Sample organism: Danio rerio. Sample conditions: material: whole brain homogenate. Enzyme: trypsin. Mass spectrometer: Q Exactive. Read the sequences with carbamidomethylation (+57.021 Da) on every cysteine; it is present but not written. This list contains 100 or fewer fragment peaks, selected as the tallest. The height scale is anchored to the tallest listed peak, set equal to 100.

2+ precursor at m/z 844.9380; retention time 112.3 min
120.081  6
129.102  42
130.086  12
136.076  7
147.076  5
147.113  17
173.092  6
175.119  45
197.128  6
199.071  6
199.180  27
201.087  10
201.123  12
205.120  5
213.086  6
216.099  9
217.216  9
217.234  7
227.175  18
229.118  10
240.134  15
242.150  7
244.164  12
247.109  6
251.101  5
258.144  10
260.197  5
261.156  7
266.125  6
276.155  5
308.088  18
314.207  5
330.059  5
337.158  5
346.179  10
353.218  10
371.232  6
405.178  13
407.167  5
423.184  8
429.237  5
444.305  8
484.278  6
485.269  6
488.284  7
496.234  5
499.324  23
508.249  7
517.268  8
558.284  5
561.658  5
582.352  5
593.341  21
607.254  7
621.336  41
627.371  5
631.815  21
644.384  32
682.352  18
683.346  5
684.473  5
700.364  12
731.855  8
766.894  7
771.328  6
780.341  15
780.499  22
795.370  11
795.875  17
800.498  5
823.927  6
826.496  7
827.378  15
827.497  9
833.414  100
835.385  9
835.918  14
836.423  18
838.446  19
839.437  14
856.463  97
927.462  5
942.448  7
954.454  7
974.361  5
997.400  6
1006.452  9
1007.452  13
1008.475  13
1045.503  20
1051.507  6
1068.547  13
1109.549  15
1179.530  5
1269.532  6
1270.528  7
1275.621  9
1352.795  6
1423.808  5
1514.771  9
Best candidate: LLAEGHPDPDAELRR
Confidence: 0.99
Runners-up: n/a
Theoretical neutral mass: 1687.8642 Da
Error: -1.6 ppm
Bonds covered: 8 of 14
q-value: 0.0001
From protein: RNA-binding motif protein 25b (rbm25b, A8DZA0)
Species: Danio rerio
Peaks accounted for: 175.12 y1 +R; 444.31 y3 +LR; 644.38 y5 +AE; 856.46 y7 +PD; 1068.55 y9 +PD; 631.82 y11++ +GH; 731.86 y13++ +AE; 227.18 b2 +LL; 484.28 b5 +AEG; 621.34 b6 +H; 833.41 b8 +PD; 1045.50 b10 +PD; 1514.77 b14; 838.45 y7-H2O; 839.44 y7-NH3; 1051.51 y9-NH3; 199.18 a2; 593.34 a6; 836.42 precursor-NH3++; 173.09 internal-AE-CO; 201.09 internal-AE; 213.09 internal-PD; 407.17 internal-GHPD; 682.35 internal-PDAELR